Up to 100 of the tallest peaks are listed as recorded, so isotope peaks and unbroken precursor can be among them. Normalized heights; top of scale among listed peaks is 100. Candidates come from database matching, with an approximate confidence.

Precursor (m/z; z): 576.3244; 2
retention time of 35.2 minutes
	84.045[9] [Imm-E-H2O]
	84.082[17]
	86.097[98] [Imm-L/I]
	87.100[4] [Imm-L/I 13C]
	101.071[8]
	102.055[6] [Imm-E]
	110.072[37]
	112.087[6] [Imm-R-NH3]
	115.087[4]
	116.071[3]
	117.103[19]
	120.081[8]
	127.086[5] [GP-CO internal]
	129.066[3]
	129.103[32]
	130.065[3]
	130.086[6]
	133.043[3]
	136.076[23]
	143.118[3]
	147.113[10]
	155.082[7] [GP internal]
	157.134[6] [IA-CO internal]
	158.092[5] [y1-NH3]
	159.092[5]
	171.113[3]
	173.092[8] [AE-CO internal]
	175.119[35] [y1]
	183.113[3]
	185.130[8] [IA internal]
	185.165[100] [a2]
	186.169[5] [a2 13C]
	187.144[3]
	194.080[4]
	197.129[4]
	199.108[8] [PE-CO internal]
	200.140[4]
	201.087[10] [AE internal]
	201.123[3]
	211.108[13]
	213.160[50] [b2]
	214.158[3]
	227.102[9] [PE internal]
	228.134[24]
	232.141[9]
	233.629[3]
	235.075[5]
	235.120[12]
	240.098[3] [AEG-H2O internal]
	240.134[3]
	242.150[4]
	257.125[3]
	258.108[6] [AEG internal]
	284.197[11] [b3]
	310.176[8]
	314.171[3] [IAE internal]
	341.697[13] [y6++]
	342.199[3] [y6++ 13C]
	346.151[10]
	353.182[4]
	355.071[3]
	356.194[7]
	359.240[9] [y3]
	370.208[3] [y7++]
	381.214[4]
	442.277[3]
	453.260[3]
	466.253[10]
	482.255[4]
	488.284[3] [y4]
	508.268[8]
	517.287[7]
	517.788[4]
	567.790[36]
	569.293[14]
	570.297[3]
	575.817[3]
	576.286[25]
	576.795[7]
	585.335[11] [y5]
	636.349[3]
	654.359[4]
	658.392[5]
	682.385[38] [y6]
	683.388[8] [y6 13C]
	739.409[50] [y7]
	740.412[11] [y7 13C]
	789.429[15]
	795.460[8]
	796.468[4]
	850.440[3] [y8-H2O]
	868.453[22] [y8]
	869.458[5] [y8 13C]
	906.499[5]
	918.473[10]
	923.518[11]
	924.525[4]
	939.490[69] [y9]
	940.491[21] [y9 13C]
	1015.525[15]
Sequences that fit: {"VIAEGPPEAIR": "99%"}
Calculated mass: 1150.6346 Da
Share of listed intensity explained: 56%
Bonds covered: 8 of 10
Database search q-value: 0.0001

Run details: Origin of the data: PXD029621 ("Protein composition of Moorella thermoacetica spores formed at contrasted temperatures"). Derived from Moorella thermoacetica ATCC 39073. The study asks how sporulation temperature affects the structure and protein composition of Moorella thermoacetica spores. Spores were produced at the optimal (55 °C) or low-limit (45 °C) temperature, and total spore protein extracts were compared by label-free shotgun proteomics on three biological replicates per temperature. Sample details: strain: ATCC 39073; material: spores; treatment: sporulation at 55 °C; medium: meat liver agar; extract: total spore protein extract. The enzyme used for digestion was trypsin. Mass spectrometer: Exactive Plus. Fragmentation method: HCD.